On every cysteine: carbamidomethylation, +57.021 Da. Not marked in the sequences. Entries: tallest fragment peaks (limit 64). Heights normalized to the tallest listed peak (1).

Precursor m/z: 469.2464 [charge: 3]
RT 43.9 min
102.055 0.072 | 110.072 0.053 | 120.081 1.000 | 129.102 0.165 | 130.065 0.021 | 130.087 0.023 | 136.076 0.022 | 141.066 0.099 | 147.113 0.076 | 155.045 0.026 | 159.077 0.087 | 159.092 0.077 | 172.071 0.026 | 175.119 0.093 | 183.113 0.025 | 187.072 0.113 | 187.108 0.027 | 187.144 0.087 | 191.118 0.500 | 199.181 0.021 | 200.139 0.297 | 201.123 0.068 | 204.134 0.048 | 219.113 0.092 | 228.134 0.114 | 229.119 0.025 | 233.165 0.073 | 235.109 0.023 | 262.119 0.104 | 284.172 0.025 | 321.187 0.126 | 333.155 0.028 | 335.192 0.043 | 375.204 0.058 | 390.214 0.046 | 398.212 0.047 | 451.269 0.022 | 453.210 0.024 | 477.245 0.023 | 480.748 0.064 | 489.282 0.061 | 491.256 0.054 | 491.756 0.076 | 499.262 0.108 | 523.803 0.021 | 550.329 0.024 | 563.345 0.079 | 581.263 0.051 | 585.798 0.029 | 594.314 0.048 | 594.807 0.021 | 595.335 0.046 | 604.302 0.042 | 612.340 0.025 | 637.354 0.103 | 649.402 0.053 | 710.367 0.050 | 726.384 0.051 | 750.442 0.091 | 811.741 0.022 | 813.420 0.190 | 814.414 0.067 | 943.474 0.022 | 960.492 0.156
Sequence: AFNLFSNITNHK - 0.50; alternatively AFNLFSNLTNHK - 0.50
Mass alone cannot separate the I and L versions.
Neutral mass: 1404.717 Da
Peak assignments (first sequence):
102.055 0.072 (?) | 110.072 0.053 (imm H) | 120.081 1.000 (imm F) | 129.102 0.165 (y1-H2O) | 130.065 0.021 (?) | 130.087 0.023 (y1-NH3) | 136.076 0.022 (?) | 141.066 0.099 (?) | 147.113 0.076 (y1) | 155.045 0.026 (?) | 159.077 0.087 (?) | 159.092 0.077 (?) | 172.071 0.026 (?) | 175.119 0.093 (?) | 183.113 0.025 (?) | 187.072 0.113 (?) | 187.108 0.027 (?) | 187.144 0.087 (?) | 191.118 0.500 (a2) | 199.181 0.021 (?) | 200.139 0.297 (internal NL-CO) | 201.123 0.068 (?) | 204.134 0.048 (?) | 219.113 0.092 (b2) | 228.134 0.114 (internal NL) | 229.119 0.025 (?) | 233.165 0.073 (?) | 235.109 0.023 (internal FS) | 262.119 0.104 (internal FN) | 284.172 0.025 (y2) | 321.187 0.126 (?) | 333.155 0.028 (b3) | 335.192 0.043 (?) | 375.204 0.058 (internal FNL) | 390.214 0.046 (?) | 398.212 0.047 (y3) | 451.269 0.022 (?) | 453.210 0.024 (?) | 477.245 0.023 (?) | 480.748 0.064 (y8²⁺) | 489.282 0.061 (?) | 491.256 0.054 (?) | 491.756 0.076 (?) | 499.262 0.108 (y4) | 523.803 0.021 (?) | 550.329 0.024 (?) | 563.345 0.079 (?) | 581.263 0.051 (?) | 585.798 0.029 (y10-NH3²⁺) | 594.314 0.048 (y10²⁺) | 594.807 0.021 (?) | 595.335 0.046 (?) | 604.302 0.042 (?) | 612.340 0.025 (y5) | 637.354 0.103 (?) | 649.402 0.053 (?) | 710.367 0.050 (?) | 726.384 0.051 (y6) | 750.442 0.091 (?) | 811.741 0.022 (?) | 813.420 0.190 (y7) | 814.414 0.067 (?) | 943.474 0.022 (?) | 960.492 0.156 (y8)

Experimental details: The sample analysed here came from Homo sapiens. Experimental condition: strain: HEK293T; medium: DMEM with 10% fetal calf serum and 2 mM glutamine; method: Q Exactive, HCD, label-free. Peptides were generated by digestion with trypsin. Ion dissociation was performed by HCD.